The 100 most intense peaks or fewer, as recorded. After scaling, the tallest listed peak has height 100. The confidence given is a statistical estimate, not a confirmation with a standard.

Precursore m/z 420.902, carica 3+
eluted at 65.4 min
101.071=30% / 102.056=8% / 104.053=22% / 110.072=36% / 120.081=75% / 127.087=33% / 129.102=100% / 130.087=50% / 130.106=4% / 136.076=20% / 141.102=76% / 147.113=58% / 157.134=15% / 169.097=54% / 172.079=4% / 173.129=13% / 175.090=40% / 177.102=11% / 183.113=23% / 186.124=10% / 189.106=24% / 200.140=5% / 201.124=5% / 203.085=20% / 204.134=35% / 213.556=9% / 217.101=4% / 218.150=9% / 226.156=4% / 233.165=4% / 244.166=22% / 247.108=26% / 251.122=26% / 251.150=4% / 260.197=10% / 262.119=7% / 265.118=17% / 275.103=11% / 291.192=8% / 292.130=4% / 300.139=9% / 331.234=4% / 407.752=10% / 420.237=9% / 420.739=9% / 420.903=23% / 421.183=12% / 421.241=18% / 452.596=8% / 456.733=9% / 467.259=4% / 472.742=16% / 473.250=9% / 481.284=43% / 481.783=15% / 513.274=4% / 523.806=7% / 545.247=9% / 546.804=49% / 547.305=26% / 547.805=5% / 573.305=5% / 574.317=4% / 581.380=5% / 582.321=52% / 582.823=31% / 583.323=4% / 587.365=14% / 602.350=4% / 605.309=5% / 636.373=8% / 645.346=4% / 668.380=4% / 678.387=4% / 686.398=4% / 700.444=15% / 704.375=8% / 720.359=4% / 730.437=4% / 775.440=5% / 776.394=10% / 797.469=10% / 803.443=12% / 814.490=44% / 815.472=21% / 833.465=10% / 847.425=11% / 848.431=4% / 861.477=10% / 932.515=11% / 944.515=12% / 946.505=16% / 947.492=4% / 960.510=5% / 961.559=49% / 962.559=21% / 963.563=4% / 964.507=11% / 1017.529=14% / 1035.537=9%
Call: PAMFNIRNIGK - secure
Elemental formula: C56H93N17O14S; Monoisotopic mass: 1259.6809 Da; Bonds covered: 9 of 10; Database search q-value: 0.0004; Neutral mass: 1259.684 Da; Cleavage: one end was not made by the enzyme; Residues whose order the peaks leave open: R7-N8
Ion assignments: 147.113 = y1; 204.134 = y2; 587.365 = y5; 700.444 = y6; 814.490 = y7; 407.752 = y7 2+; 961.559 = y8; 481.284 = y8 2+; 546.804 = y9 2+; 582.321 = y10 2+; 169.097 = b2; 300.139 = b3; 472.742 = b8 2+; 129.102 = y1-H2O; 130.087 = y1-NH3; 186.124 = y2-H2O; 797.469 = y7-NH3; 141.102 = a2; 420.903 = prec 3+; 175.090 = internal AM-CO; 203.085 = internal AM; 262.119 = internal FN; 104.053 = Imm-M; 120.081 = Imm-F; 130.106 = y1-H2O 13C; 421.241 = prec 3+ 13C; 481.783 = y8 2+ 13C; 547.305 = y9 2+ 13C; 547.805 = y9 2+ 13C2; 582.823 = y10 2+ 13C; 583.323 = y10 2+ 13C2; 962.559 = y8 13C; 963.563 = y8 13C2

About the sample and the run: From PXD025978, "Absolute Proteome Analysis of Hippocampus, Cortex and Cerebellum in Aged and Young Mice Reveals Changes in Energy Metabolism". Sample: Mus musculus. Sample details: strain: C57BL/10J; extract: SDS lysate, MED FASP LysC and trypsin digest. The proteins were cleaved with trypsin. Acquired on Q Exactive HF with HCD.